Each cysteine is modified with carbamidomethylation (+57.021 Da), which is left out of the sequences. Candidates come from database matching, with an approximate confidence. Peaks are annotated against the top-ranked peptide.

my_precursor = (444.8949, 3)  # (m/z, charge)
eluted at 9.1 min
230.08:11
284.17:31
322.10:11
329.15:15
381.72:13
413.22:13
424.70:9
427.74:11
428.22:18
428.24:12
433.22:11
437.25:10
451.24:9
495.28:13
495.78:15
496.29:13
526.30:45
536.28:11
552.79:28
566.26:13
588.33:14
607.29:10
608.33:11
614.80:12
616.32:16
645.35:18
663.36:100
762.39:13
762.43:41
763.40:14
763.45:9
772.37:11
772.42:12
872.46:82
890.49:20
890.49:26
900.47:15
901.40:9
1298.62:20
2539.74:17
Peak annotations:
  230.08 ND internal
  284.17 y(2)
  329.15 NDV internal
  381.72 y(6)^2+
  413.22 y(3)
  495.28 y(8)^2+
  495.78 y(8)^2+ M+1
  526.30 y(4)
  552.79 y(9)^2+
  645.35 y(5)-H2O
  663.36 y(5)
  762.43 y(6)
  872.46 y(7)-H2O
  890.49 y(7)
Call: NNDVQVHIEHK
Probability: 99%
Competing matches: -
Precursor mass error: +3.5 ppm | Share of listed intensity explained: 57% | Precursor neutral mass: 1331.663 Da

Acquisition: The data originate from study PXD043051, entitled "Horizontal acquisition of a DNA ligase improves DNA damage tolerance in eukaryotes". Sample: Adineta vaga. Conditions of this sample: material: whole animal soluble protein extract. The digestion used trypsin. MS used: timsTOF Pro.